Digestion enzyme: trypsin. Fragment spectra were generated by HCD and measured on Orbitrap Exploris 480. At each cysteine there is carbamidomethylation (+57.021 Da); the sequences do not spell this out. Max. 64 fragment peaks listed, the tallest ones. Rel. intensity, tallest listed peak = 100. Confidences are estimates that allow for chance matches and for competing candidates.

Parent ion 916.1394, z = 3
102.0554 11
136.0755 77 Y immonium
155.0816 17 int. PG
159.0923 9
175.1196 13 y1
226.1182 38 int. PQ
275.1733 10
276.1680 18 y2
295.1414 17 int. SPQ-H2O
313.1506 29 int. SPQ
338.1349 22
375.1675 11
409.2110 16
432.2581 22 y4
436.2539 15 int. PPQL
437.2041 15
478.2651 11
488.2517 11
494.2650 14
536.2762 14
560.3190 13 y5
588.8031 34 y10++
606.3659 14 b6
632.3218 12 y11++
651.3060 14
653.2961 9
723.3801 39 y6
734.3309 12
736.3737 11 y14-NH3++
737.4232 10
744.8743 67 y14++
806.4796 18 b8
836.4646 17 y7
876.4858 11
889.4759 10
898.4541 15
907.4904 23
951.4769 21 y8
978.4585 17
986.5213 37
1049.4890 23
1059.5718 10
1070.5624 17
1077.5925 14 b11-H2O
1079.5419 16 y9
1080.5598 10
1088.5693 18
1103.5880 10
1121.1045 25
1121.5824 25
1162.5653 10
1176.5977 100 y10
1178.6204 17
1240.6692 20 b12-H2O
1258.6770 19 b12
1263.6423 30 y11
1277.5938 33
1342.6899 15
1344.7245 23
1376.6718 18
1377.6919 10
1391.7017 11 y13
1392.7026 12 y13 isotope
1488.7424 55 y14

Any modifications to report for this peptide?
Nope.

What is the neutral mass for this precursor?
The neutral mass is 2745.396 Da, from (m/z − 1.00728) × 3.

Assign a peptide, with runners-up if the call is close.
VAPPQLSITTSYPGASPQDIYQGVTR
Match confidence: confident, 99%
Not ruled out: none close
Likely also present: EPEVVDLANCLNAMGAK (2+), giving 275.1733: y3 | 978.4585: y9 | 1049.4890: y10 | 1277.5938: y12 | 1376.6718: y13